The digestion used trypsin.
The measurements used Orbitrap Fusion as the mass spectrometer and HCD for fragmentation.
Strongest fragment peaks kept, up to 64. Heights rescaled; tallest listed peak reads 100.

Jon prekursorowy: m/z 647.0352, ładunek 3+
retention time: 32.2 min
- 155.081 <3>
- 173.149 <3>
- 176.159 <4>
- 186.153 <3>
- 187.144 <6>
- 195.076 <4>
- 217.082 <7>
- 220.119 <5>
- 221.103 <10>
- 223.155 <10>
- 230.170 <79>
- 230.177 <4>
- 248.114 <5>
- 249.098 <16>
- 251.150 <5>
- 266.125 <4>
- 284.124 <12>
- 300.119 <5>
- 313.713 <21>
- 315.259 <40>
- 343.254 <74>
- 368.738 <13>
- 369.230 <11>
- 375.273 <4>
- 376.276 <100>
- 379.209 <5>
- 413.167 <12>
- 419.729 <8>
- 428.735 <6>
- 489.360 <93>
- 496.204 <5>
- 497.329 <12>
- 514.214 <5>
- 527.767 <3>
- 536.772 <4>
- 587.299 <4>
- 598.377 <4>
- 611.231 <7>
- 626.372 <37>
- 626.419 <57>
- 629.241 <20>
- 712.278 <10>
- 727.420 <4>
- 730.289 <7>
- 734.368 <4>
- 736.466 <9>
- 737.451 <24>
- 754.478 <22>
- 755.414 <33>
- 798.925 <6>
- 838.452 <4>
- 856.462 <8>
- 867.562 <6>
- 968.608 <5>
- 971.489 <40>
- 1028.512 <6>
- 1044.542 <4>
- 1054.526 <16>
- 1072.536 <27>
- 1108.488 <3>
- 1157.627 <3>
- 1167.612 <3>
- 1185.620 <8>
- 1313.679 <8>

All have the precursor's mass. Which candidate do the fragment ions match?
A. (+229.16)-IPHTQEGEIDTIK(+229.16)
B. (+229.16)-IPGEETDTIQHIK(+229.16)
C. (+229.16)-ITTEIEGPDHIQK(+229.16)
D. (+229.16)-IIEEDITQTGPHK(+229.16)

B, (+229.16)-IPGEETDTIQHIK(+229.16).

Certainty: confident
Peaks accounted for: 155.081 int. PG; 217.082 int. TD; 223.155 int. HI-CO; 230.170 cleaved tag; 251.150 int. HI; 266.125 int. QH; 284.124 int. PGE; 313.713 y3(2+); 315.259 a1; 343.254 b1; 369.230 y4-NH3(2+); 376.276 y1; 379.209 int. IQH; 413.167 int. PGEE; 489.360 y2; 497.329 b3; 514.214 int. PGEET; 598.377 a4; 626.372 b4; 626.419 y3; 629.241 int. PGEETD; 727.420 a5; 736.466 y4-H2O; 737.451 y4-NH3; 754.478 y4; 755.414 b5; 798.925 y12(2+); 838.452 b6-H2O; 856.462 b6; 867.562 y5; 968.608 y6; 971.489 b7; 1044.542 a8; 1054.526 b8-H2O; 1072.536 b8; 1157.627 a9; 1167.612 b9-H2O; 1185.620 b9; 1313.679 b10